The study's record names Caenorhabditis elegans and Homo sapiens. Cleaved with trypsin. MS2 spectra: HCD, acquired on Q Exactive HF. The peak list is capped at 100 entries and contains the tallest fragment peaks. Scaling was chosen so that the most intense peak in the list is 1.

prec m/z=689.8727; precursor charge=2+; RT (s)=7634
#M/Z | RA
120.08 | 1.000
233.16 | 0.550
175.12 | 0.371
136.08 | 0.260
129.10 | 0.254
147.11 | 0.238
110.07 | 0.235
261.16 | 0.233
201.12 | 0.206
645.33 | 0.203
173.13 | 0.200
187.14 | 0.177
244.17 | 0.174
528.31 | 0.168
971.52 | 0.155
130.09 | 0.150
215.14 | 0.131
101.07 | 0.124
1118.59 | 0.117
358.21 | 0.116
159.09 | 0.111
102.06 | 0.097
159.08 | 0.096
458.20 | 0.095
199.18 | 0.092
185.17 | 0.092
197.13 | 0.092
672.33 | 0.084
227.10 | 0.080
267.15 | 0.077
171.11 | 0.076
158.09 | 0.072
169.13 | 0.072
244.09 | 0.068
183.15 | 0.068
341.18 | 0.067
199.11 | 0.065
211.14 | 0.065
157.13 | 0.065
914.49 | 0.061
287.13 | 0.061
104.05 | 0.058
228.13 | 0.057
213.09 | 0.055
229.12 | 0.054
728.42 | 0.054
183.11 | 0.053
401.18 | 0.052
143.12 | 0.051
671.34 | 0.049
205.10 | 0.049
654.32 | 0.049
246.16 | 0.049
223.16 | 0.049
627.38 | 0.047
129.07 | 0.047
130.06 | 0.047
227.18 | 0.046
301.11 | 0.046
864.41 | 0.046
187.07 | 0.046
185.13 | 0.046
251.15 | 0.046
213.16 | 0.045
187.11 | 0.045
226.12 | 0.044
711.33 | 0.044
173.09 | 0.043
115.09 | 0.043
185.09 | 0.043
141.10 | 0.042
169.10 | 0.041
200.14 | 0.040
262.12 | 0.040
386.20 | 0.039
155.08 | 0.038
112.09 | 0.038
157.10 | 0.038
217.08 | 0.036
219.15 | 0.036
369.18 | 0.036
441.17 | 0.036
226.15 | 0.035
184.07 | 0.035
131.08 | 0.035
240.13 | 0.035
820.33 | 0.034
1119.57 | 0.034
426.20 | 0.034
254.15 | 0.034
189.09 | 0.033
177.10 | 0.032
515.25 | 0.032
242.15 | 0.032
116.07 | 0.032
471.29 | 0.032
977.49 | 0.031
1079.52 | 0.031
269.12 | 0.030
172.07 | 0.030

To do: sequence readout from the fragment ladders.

Precursor at m/z 689.8727 and 2+, hence neutral mass 1377.731 Da.

y series (read from the C-terminus; start 19.018, water plus a proton):
y1 147.11: +128.09 = K
y2 244.17: +97.06 = P
y3 358.21: +114.04 = N
y4 471.29: +113.08 = L/I
y5 528.31: +57.02 = G
y6 627.38: +99.07 = V
y? 914.49: +287.11 = tentatively T + W, order unknown
y? 971.52: +57.03 = G
y? 1118.59: +147.07 = F
The whole peptide (MH+) lies 260.15 above the last y ion, matching tentatively F + L/I, order unknown

These steps get as far as [gap 260.15]FG[gap 287.11]VGLNPK, leaving the gaps open. Any L could be I.

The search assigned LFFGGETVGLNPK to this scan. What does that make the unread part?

260.15 = LF (calculated 260.152)
287.11 = GET (calculated 287.112)
The peptide's calculated mass is 1377.729 Da.

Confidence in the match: 0.99
Peak annotations: 147.11 is y1 | 244.17 is y2 | 358.21 is y3 | 471.29 is y4 | 528.31 is y5 | 627.38 is y6 | 914.49 is y9 | 971.52 is y10 | 1118.59 is y11 | 261.16 is b2 | 129.10 is y1-18 | 130.09 is y1-17 | 226.15 is y2-18 | 341.18 is y3-17 | 233.16 is a2 | 244.09 is internal-GGE | 262.12 is internal-FGG | 102.06 is E immonium | 120.08 is F immonium